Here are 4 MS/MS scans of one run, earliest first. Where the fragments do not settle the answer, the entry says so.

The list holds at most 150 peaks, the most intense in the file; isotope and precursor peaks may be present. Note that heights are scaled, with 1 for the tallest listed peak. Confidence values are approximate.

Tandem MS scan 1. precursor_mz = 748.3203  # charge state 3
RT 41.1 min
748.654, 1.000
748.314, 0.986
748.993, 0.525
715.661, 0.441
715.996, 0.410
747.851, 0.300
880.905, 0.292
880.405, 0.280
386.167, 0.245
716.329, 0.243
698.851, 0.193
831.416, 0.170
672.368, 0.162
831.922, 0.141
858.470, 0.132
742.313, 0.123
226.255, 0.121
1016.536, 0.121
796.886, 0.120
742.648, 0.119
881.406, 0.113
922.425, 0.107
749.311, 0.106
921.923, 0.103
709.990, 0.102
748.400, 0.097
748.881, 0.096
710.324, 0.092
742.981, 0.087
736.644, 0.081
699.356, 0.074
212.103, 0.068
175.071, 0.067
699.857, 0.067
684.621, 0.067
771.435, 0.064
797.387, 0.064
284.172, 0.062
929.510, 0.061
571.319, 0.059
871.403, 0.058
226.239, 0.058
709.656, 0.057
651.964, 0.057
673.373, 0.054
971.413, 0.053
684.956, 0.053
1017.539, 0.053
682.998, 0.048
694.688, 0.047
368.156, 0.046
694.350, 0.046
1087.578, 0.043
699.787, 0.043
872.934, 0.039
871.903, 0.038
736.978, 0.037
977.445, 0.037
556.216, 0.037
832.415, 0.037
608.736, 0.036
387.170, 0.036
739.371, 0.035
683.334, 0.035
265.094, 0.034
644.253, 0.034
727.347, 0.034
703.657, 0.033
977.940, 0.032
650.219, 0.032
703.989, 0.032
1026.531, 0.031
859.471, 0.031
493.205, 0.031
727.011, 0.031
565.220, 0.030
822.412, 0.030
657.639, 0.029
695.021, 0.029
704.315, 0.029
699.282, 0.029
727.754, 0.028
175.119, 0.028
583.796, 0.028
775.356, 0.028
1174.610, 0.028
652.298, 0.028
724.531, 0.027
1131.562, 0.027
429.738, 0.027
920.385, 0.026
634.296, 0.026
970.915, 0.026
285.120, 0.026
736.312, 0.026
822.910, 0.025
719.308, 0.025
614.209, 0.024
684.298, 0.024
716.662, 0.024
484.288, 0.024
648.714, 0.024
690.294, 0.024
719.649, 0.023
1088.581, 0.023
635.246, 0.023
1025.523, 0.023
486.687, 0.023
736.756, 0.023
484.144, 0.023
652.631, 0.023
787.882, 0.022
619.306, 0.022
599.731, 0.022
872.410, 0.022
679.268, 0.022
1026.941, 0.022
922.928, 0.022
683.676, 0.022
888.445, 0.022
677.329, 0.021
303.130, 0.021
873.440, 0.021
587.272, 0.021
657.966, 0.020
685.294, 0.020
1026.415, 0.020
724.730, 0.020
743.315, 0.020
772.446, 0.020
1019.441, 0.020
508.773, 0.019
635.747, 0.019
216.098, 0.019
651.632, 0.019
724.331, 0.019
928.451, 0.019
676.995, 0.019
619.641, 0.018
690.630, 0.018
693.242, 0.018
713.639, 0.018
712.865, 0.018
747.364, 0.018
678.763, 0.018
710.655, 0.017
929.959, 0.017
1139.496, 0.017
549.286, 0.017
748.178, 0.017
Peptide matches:
#1 SSQT(ph)PSPS(ph)HSASASVTSSLHK, leaning
#2 SSQT(ph)PS(ph)PSHSASASVTSSLHK, doubtful
The fragments leave the site open.
Fragment assignments (best match): b2+ = 175.071, int. SQ = 216.098, y2+ = 284.172, b3-H2O+ = 285.120, b3+ = 303.130, b4-H3PO4+ = 386.167, b4-H3PO4+ M+1 = 387.170, y8++ = 429.738, b4+ = 484.144, y4+ = 484.288, y10++ = 508.773, b11-H3PO4++ = 565.220, y5+ = 571.319, b12-H3PO4++ = 608.736, b11++ = 614.209, b13-H3PO4++ = 644.253, b12-H2O++ = 648.714, b6-H2O+ = 650.219, y6+ = 672.368, y6+ M+1 = 673.373, y19+++ = 690.294, y19+++ M+1 = 690.630, b13++ = 693.242, p-H3PO4+++ = 715.661, p-H3PO4+++ M+1 = 715.996, p-H3PO4+++ M+2 = 716.329, p-H3PO4+++ M+3 = 716.662, y20+++ = 719.308, y20+++ M+1 = 719.649, b14-H2O++ = 727.754, b14++ = 736.756, y15-H3PO4++ = 739.371, p-H2O+++ = 742.313, p-H2O+++ M+1 = 742.648, p-H2O+++ M+2 = 742.981, p-H2O+++ M+3 = 743.315, p+++ = 748.314, p+++ M+1 = 748.654, p+++ M+2 = 748.993, y7+ = 771.435, y17-H3PO4++ = 831.416, y17-H3PO4++ M+1 = 831.922, y8+ = 858.470, y8+ M+1 = 859.471, y17-H2O++ = 871.403, y17-H2O++ M+1 = 871.903, y17-H2O++ M+2 = 872.410, y17++ = 880.405, y17++ M+1 = 880.905, y17++ M+2 = 881.406, y18-H3PO4++ = 921.923, y18-H3PO4++ M+1 = 922.425, y18-H3PO4++ M+2 = 922.928, y9+ = 929.510, y18++ = 970.915, y18++ M+1 = 971.413, y10+ = 1016.536, y10+ M+1 = 1017.539, y11+ = 1087.578, y11+ M+1 = 1088.581, y12+ = 1174.610

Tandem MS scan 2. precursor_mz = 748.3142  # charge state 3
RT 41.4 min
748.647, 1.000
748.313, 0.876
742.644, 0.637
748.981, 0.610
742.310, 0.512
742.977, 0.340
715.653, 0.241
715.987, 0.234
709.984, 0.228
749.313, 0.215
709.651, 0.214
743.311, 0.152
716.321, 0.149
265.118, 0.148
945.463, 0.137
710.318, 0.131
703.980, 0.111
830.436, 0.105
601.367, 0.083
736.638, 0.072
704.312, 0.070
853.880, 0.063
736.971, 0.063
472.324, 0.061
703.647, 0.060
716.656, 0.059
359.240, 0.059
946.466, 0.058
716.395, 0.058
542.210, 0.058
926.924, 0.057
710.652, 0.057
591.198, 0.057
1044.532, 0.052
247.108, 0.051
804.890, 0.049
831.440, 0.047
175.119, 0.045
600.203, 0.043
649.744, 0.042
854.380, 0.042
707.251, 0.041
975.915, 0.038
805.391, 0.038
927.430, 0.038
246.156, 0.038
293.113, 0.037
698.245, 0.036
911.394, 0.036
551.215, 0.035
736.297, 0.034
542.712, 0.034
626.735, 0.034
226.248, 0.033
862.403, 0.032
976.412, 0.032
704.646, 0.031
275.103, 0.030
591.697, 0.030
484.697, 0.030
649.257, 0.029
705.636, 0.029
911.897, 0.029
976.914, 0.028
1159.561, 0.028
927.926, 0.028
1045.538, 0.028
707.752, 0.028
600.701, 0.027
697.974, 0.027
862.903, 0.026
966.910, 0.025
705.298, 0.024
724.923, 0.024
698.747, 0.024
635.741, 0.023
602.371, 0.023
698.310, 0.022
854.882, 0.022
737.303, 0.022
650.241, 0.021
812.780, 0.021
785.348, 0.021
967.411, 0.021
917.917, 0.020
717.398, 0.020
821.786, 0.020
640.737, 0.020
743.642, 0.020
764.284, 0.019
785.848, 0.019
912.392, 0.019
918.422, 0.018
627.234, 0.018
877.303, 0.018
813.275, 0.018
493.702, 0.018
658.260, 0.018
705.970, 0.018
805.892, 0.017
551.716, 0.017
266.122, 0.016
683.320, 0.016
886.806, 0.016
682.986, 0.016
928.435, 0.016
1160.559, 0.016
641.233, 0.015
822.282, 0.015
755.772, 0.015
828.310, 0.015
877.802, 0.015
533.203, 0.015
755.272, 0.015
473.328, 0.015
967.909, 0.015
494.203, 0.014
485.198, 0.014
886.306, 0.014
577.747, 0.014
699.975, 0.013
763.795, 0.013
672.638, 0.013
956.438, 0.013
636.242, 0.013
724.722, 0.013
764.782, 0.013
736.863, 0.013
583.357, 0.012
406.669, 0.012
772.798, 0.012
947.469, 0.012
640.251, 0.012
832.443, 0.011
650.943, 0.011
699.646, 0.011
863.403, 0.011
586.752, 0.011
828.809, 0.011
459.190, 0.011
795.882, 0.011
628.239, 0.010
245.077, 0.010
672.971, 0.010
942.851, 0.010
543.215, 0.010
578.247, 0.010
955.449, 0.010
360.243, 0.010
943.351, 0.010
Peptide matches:
#1 EYEDHRSS(ph)DVDNDEIIAR, leaning
#2 EYEDHRS(ph)SDVDNDEIIAR, doubtful
The fragments leave the site open.
Fragment assignments (best match): y1+ = 175.119, int. ED = 245.077, y2+ = 246.156, a2+ = 265.118, a2+ M+1 = 266.122, b2-H2O+ = 275.103, b2+ = 293.113, y3+ = 359.240, y3+ M+1 = 360.243, b6-H2O++ = 406.669, b7++ = 459.190, y4+ = 472.324, y4+ M+1 = 473.328, b8-H3PO4++ = 493.702, b8-H3PO4++ M+1 = 494.203, b9-H3PO4++ = 551.215, b9-H3PO4++ M+1 = 551.716, y5-H2O+ = 583.357, b9-H2O++ = 591.198, b9-H2O++ M+1 = 591.697, b9++ = 600.203, b9++ M+1 = 600.701, y5+ = 601.367, y5+ M+1 = 602.371, b10-H2O++ = 640.737, b10-H2O++ M+1 = 641.233, b10++ = 649.744, b10++ M+1 = 650.241, y16+++ = 650.943, b11-H3PO4++ = 658.260, b11-H2O++ = 698.245, b11-H2O++ M+1 = 698.747, y17+++ = 705.298, y17+++ M+1 = 705.636, y17+++ M+2 = 705.970, b11++ = 707.251, b11++ M+1 = 707.752, p-H3PO4+++ = 715.653, p-H3PO4+++ M+1 = 715.987, p-H3PO4+++ M+2 = 716.321, y6+ = 716.395, p-H3PO4+++ M+3 = 716.656, y6+ M+1 = 717.398, p-H2O+++ = 742.310, p-H2O+++ M+1 = 742.644, p-H2O+++ M+2 = 742.977, p-H2O+++ M+3 = 743.311, p+++ = 748.313, p+++ M+1 = 748.647, p+++ M+2 = 748.981, p+++ M+3 = 749.313, b12-H2O++ = 755.272, b12-H2O++ M+1 = 755.772, b13-H3PO4++ = 772.798, y13++ = 785.348, y13++ M+1 = 785.848, y14-H3PO4++ = 804.890, y14-H3PO4++ M+1 = 805.391, y14-H3PO4++ M+2 = 805.892, b13-H2O++ = 812.780, b13-H2O++ M+1 = 813.275, b13++ = 821.786, b13++ M+1 = 822.282, y7+ = 830.436, y7+ M+1 = 831.440, y7+ M+2 = 832.443, y14++ = 853.880, y14++ M+1 = 854.380, y14++ M+2 = 854.882, y15-H3PO4++ = 862.403, y15-H3PO4++ M+1 = 862.903, y15-H3PO4++ M+2 = 863.403, b14-H2O++ = 877.303, b14-H2O++ M+1 = 877.802, b14++ = 886.306, b14++ M+1 = 886.806, y15++ = 911.394, y15++ M+1 = 911.897, y15++ M+2 = 912.392, y16-H3PO4++ = 926.924, y16-H3PO4++ M+1 = 927.430, y16-H3PO4++ M+2 = 927.926, y16-H3PO4++ M+3 = 928.435, b15++ = 942.851, b15++ M+1 = 943.351, y8+ = 945.463, y8+ M+1 = 946.466, y8+ M+2 = 947.469, y16-H2O++ = 966.910, y16-H2O++ M+1 = 967.411, y16-H2O++ M+2 = 967.909, y16++ = 975.915, y16++ M+1 = 976.412, y16++ M+2 = 976.914, y9+ = 1044.532, y9+ M+1 = 1045.538, y10+ = 1159.561, y10+ M+1 = 1160.559

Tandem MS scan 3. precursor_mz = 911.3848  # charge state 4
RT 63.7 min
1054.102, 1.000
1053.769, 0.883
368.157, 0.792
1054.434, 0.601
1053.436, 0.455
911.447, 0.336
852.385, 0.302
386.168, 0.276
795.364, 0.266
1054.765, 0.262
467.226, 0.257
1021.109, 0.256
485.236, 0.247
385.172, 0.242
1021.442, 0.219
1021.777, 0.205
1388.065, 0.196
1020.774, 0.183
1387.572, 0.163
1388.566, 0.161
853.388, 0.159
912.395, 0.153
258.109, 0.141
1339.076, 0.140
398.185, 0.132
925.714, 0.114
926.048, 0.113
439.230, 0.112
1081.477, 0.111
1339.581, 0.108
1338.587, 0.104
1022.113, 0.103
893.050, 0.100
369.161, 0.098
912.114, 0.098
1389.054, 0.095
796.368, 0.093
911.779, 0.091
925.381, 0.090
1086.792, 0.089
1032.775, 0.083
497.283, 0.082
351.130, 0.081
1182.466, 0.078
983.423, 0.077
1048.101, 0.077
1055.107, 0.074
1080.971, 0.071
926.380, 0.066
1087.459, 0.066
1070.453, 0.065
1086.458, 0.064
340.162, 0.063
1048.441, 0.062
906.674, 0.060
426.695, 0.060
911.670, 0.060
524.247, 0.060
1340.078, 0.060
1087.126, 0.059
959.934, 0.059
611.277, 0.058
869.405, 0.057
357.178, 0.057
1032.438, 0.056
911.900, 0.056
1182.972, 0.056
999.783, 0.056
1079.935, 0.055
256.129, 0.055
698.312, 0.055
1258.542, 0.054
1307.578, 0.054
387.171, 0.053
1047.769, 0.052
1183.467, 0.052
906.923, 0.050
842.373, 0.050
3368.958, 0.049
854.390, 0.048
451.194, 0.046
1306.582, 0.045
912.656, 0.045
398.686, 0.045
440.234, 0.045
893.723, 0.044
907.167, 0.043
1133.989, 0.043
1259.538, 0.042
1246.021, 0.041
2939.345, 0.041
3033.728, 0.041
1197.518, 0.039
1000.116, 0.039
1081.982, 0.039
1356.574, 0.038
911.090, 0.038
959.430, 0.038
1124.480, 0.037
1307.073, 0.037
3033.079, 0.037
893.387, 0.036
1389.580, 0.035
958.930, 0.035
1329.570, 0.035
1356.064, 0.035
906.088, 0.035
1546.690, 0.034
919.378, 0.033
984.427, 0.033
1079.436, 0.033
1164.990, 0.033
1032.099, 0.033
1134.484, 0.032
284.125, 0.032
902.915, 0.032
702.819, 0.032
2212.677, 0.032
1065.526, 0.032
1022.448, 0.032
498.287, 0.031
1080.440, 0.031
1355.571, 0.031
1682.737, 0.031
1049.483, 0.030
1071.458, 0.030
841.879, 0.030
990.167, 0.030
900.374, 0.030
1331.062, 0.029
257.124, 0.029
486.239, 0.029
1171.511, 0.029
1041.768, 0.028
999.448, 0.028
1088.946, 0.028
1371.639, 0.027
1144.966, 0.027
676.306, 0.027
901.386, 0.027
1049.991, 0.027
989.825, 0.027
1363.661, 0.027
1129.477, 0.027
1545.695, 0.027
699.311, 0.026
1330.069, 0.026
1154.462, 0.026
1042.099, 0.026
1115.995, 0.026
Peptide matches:
#1 EQQVPSAEPGEYS(ph)PM(ox)PHHSSLSTSMGPSSYEGR, fairly confident
#2 EQQVPSAEPGEY(ph)SPM(ox)PHHSSLSTSMGPSSYEGR, doubtful
The fragments leave the site open.
Mods: phosphorylation on S13 and oxidation on M15
Formula: C149H225N42O59PS2
Intensity explained: 62%
Residues whose order the peaks leave open: E1-Q2, P5-E8, P9-E11, Y12-S13, P14-M15, P16-H17, Y30-R33
Fragment assignments (best match): int. PSA = 256.129, int. QQ = 257.124, b2+ = 258.109, int. EPG = 284.125, b3-H2O+ = 368.157, b3-H2O+ M+1 = 369.161, int. PSAE = 385.172, b3+ = 386.168, b3+ M+1 = 387.171, y7++ = 398.185, y7++ M+1 = 398.686, y8++ = 426.695, b4-H2O+ = 467.226, b4+ = 485.236, b4+ M+1 = 486.239, y4+ = 524.247, y5+ = 611.277, y6+ = 698.312, y6+ M+1 = 699.311, y7+ = 795.364, y7+ M+1 = 796.368, y16++ = 841.879, y16++ M+1 = 842.373, y8+ = 852.385, y8+ M+1 = 853.388, y8+ M+2 = 854.390, b8+ = 869.405, y25+++ = 925.381, y25+++ M+1 = 925.714, y25+++ M+2 = 926.048, y25+++ M+3 = 926.380, y18++ = 958.930, y18++ M+1 = 959.430, y18++ M+2 = 959.934, y9+ = 983.423, y9+ M+1 = 984.427, y29+++ = 1053.436, y29+++ M+1 = 1053.769, y29+++ M+2 = 1054.102, y29+++ M+3 = 1054.434, y10+ = 1070.453, y10+ M+1 = 1071.458, y20++ = 1080.971, y20++ M+1 = 1081.477, y20++ M+2 = 1081.982, y30+++ = 1086.458, y30+++ M+1 = 1086.792, y30+++ M+2 = 1087.126, y30+++ M+3 = 1087.459, y11-NH3+ = 1154.462, y11+ = 1171.511, y22++ = 1246.021, y12+ = 1258.542, y12+ M+1 = 1259.538, y25-H3PO4++ = 1338.587, y25-CH4SO++ = 1355.571, y25-CH4SO++ M+1 = 1356.064, y25-CH4SO++ M+2 = 1356.574, y13+ = 1371.639, y25++ = 1387.572, y25++ M+1 = 1388.065, y25++ M+2 = 1388.566, y15+ = 1545.695, y15+ M+1 = 1546.690, y16+ = 1682.737

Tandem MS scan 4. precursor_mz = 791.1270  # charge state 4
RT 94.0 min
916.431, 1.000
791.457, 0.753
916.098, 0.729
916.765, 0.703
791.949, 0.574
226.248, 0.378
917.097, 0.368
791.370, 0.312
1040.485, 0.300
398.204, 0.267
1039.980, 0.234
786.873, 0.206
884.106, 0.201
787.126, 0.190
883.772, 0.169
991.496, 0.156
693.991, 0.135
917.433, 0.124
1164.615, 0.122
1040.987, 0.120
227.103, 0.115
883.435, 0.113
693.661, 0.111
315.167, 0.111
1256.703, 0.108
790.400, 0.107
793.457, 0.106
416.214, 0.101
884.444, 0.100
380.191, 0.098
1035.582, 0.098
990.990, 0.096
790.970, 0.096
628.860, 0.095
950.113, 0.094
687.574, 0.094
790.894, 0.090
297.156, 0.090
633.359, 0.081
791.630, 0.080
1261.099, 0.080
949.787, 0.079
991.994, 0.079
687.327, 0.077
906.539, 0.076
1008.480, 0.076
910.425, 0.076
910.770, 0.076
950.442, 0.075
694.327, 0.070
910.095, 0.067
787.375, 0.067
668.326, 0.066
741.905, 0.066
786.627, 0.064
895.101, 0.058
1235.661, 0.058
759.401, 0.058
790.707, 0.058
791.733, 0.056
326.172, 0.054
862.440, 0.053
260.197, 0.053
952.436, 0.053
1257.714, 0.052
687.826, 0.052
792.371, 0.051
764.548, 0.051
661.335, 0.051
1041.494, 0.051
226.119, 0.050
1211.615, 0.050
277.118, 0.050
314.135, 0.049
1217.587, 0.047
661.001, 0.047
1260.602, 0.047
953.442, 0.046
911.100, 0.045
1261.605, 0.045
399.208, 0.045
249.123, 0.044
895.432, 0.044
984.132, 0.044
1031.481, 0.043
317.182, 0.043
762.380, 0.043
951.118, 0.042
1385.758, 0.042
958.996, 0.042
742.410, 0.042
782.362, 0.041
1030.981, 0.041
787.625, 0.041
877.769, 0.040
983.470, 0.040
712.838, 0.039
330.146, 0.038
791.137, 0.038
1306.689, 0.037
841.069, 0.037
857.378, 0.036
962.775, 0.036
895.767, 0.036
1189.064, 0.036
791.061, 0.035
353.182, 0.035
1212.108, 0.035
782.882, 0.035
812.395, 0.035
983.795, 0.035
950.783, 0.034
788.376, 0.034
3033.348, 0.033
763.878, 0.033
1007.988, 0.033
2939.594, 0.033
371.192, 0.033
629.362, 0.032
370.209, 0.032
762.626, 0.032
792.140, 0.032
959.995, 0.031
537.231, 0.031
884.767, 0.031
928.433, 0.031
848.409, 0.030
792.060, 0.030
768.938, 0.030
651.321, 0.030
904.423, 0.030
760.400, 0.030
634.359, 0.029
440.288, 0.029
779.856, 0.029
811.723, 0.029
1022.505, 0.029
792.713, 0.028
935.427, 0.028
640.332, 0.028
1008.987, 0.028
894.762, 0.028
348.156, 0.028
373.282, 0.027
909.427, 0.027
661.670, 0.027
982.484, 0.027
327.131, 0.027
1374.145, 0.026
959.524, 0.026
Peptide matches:
#1 VNTTPESGPSIPQILHM(ox)INGSDGS(ph)PSSSKK, fairly confident
Mods: oxidation on M17 and phosphorylation on S24
Formula: C129H214N37O51PS
Intensity explained: 46%
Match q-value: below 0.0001
Residues whose order the peaks leave open: V1-N2, P5-E6, G8-I11, P12-D22, G23-S24, P25-K30
Fragment assignments: b3-H2O+ = 297.156, int. PES = 314.135, b3+ = 315.167, y6++ = 317.182, b4-H2O+ = 398.204, b4-H2O+ M+1 = 399.208, b4+ = 416.214, y6+ = 633.359, y6+ M+1 = 634.359, y19+++ = 693.661, y19+++ M+1 = 693.991, y19+++ M+2 = 694.327, y8-H3PO4+ = 759.401, y8-H3PO4+ M+1 = 760.400, p-H2O++++ = 786.627, p-NH3++++ = 786.873, p-NH3++++ M+1 = 787.126, p-NH3++++ M+2 = 787.375, p-NH3++++ M+3 = 787.625, y23+++ = 811.723, y8+ = 857.378, y26+++ = 916.098, y26+++ M+1 = 916.431, y26+++ M+2 = 916.765, y26+++ M+3 = 917.097, y27+++ = 949.787, b10-H2O+ = 952.436, b10-H2O+ M+1 = 953.442, y28+++ = 983.470, y19-H3PO4++ = 990.990, y19-H3PO4++ M+1 = 991.496, y19-H3PO4++ M+2 = 991.994, y19-CH4SO++ = 1007.988, y19-H2O++ = 1030.981, y19-H2O++ M+1 = 1031.481, y19++ = 1039.980, y19++ M+1 = 1040.485, y19++ M+2 = 1040.987, y19++ M+3 = 1041.494, y24-H3PO4++ = 1211.615, y24-H3PO4++ M+1 = 1212.108, y24++ = 1260.602, y24++ M+1 = 1261.099, y24++ M+2 = 1261.605
Probably mixed in: EFAAEEISSM(ox)VLIK [z=2] - y2+ = 260.197, b2+ = 277.118, b3+ = 348.156, y3+ = 373.282, y7+ = 793.457, y8+ = 906.539, y9+ = 1035.582, y10+ = 1164.615, y11+ = 1235.661, y12+ = 1306.689

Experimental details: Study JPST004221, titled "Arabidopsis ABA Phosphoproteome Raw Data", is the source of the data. Organism: Arabidopsis thaliana. The sample: strain: Col-0; genotype: wild type; material: shoot; treatment: abscisic acid (ABA); dose: 50 µM; time: 90 min; extract: phosphopeptide enrichment (HAMMOC). The sample was digested using trypsin. Data were collected with HCD fragmentation on Q Exactive.